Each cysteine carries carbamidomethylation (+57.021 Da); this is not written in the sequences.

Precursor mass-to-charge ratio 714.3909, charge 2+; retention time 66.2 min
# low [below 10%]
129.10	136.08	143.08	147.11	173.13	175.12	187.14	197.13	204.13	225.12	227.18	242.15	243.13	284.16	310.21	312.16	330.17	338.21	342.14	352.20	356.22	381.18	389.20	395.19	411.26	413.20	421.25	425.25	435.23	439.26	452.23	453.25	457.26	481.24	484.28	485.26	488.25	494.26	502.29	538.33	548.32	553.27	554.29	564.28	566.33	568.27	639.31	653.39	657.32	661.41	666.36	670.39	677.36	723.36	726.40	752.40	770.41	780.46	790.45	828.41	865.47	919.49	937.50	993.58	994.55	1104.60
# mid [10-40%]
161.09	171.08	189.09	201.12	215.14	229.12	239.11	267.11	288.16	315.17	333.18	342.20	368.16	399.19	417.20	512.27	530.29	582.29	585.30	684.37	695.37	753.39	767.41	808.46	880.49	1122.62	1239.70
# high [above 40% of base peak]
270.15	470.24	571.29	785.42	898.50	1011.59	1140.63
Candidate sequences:
1. STVELLTLTHEGK	99%
Molecular formula: C62H106N16O22
Observed mass: 1426.767 Da
Residues the ladder does not order: S1-T2
Peak annotations: 129.10 = y1-H2O, 147.11 = y1, 161.09 = a2, 171.08 = b2-H2O, 173.13 = internal-TV-CO, 187.14 = internal-LT-CO, 189.09 = b2, 197.13 = internal-LT-H2O, 201.12 = internal-TV, 204.13 = y2, 215.14 = internal-LT, 225.12 = internal-EL-H2O, 227.18 = internal-LL, 229.12 = internal-VE, 239.11 = internal-TH, 243.13 = internal-EL, 267.11 = internal-HE, 270.15 = b3-H2O, 288.16 = b3, 312.16 = internal-TVE-H2O, 315.17 = y3-H2O, 330.17 = internal-TVE, 333.18 = y3, 338.21 = internal-ELL-H2O, 342.20 = internal-VEL, 352.20 = internal-LTH, 356.22 = internal-ELL, 368.16 = internal-THE, 389.20 = a4, 399.19 = b4-H2O, 417.20 = b4, 452.23 = y4-H2O, 453.25 = internal-TLTH, 457.26 = internal-ELLT, 470.24 = y4, 481.24 = internal-LTHE, 502.29 = a5, 512.27 = b5-H2O, 530.29 = b5, 553.27 = y5-H2O, 571.29 = y5, 666.36 = y6-H2O, 684.37 = y6, 726.40 = b7-H2O, 767.41 = y7-H2O, 785.42 = y7, 880.49 = y8-H2O, 898.50 = y8, 993.58 = y9-H2O, 1011.59 = y9, 1122.62 = y10-H2O, 1140.63 = y10, 1239.70 = y11

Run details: Sample details: organism: Cuerna striata; material: spermatostyles (pooled from several males); extract: SDS-PAGE gel slice, in-gel tryptic digest; fraction: gel slice 2. The digest was prepared with trypsin. Measured on Orbitrap Fusion Lumos.